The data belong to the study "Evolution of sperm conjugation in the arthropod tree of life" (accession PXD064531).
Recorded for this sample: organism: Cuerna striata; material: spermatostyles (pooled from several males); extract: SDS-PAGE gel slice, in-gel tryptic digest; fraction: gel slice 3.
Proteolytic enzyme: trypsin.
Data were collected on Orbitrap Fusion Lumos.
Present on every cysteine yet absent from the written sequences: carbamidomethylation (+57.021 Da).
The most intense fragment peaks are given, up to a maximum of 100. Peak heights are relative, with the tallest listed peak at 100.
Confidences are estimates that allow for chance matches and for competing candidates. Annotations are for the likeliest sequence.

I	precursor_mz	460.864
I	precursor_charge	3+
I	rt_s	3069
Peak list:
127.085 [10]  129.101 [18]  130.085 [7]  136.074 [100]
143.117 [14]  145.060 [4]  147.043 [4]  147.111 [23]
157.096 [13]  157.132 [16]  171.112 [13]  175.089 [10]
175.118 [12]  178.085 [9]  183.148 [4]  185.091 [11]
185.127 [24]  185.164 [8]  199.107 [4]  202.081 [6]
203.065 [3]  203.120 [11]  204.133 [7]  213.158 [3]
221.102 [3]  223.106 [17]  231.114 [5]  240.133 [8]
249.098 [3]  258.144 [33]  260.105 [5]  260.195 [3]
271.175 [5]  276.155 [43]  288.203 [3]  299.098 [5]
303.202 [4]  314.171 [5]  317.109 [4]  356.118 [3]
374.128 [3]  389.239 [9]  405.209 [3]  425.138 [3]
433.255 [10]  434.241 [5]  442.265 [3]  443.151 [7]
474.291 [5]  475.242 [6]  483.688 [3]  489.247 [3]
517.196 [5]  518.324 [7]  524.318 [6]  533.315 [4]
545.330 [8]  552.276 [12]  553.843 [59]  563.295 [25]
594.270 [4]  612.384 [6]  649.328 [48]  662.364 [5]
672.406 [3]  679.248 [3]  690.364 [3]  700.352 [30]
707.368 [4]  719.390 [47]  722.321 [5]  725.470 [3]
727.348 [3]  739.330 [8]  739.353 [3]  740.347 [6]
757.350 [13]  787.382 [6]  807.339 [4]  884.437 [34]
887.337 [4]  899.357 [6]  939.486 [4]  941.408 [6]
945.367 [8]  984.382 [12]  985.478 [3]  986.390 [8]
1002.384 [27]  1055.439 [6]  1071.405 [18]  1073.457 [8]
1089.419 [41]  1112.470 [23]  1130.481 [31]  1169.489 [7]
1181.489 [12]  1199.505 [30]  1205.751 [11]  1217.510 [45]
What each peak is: 129.101 -> y1-H2O | 130.085 -> y1-NH3 | 136.074 -> imm. Y | 147.111 -> y1 | 202.081 -> internal SGG | 204.133 -> y2 | 223.106 -> a2 | 303.202 -> y3 | 434.241 -> y4 | 533.315 -> y5 | 941.408 -> y9-H2O | 1055.439 -> y11-H2O | 1073.457 -> y11 | 1112.470 -> y12-H2O | 1130.481 -> y12 | 1199.505 -> y13-H2O | 1217.510 -> y13
Peptide: YSGGGSDSVVMVGK with a calcium ion in place of two protons (+37.947 Da) (unlocalised)
Confidence: 0.90